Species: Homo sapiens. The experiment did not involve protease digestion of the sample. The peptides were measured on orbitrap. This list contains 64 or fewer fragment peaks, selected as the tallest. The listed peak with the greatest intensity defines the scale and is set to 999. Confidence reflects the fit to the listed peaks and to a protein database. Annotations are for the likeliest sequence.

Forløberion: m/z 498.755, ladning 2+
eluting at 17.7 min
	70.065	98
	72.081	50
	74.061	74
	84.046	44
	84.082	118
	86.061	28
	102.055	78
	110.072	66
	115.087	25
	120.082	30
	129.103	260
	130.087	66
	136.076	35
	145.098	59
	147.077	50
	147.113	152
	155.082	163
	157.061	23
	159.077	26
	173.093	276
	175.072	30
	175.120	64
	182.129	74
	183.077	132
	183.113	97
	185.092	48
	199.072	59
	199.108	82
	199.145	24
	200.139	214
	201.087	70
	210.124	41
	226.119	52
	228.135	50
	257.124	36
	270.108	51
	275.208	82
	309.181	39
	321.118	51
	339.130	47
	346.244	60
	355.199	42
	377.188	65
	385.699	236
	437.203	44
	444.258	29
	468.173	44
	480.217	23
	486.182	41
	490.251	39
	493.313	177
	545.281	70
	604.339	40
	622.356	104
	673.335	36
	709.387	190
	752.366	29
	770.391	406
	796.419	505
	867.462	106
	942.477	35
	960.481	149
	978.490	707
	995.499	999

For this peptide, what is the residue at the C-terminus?
Lysine, symbol K.

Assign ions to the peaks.
147.113 is y1 | 275.208 is y2 | 346.244 is y3 | 493.313 is y4 | 622.356 is y5 | 709.387 is y6 | 355.199 is y6(2+) | 796.419 is y7 | 867.462 is y8 | 201.087 is b2 | 129.103 is y1-H2O | 130.087 is y1-NH3 | 604.339 is y5-H2O | 183.077 is b2-H2O | 270.108 is b3-H2O | 486.182 is b5-H2O | 102.055 is a1 | 173.093 is a2 | 84.046 is immonium E-H2O | 84.082 is immonium K-NH3 | 120.082 is immonium F

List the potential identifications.
EASSEFAKK
Match probability: 99%

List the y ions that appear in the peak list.
y1, y2, y3, y4, y5, y6, y7 and y8.